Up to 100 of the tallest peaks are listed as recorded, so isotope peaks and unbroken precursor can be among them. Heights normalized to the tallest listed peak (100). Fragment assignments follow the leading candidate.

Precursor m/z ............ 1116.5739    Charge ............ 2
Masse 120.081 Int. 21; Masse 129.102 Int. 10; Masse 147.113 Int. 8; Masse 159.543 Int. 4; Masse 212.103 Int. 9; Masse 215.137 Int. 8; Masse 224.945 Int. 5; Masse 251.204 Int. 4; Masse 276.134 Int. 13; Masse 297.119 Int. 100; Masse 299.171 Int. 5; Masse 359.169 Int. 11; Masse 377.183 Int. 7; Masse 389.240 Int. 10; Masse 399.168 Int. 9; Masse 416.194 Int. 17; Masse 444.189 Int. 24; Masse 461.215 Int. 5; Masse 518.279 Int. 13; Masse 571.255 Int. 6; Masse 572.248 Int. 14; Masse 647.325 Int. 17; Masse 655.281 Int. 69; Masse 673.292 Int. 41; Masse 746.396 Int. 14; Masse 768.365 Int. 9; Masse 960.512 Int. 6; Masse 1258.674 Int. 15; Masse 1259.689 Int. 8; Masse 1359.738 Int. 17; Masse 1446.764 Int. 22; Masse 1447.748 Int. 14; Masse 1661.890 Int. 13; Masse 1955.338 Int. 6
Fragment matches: y1 +K 147.113; y3 +IE 389.240; y4 +E 518.279; y5 +E 647.325; y6 +V 746.396; y8 +TL 960.512; y11 +GLQ 1258.674; y12 +T 1359.738; y13 +S 1446.764; b3 +(-17.03)-QGQ 297.119; b4 +F 444.189; b5 +Q 572.248; b6 +T 673.292; y1-H2O 129.102; b6-H2O 655.281; b7-H2O 768.365; a4 416.194; internal-TL 215.137; internal-QF 276.134; internal-GLQ 299.171; internal-FQT-H2O 359.169; internal-FQT 377.183; internal-GQFQ 461.215; imm F 120.081
Match: (-17.03)-QGQFQTLSTGLQTLVEEIEK - 99%
Modified residues: cyclisation to pyroglutamate on the N-terminus
Molecular formula: C98H158N24O35
Precursor error: +0.5 ppm
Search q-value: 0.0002
Source protein: Coproporphyrinogen III oxidase (cgoX, P32397)
Position in protein: 224-243
Taxon: Bacillus subtilis
Neutral mass: 2231.133 Da

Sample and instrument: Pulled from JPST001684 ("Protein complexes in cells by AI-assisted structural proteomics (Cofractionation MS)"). The sample is from Bacillus subtilis subsp. subtilis str. 168. Sample details: strain: 168. Peptides were produced with trypsin as the protease. The spectra were recorded on Q Exactive.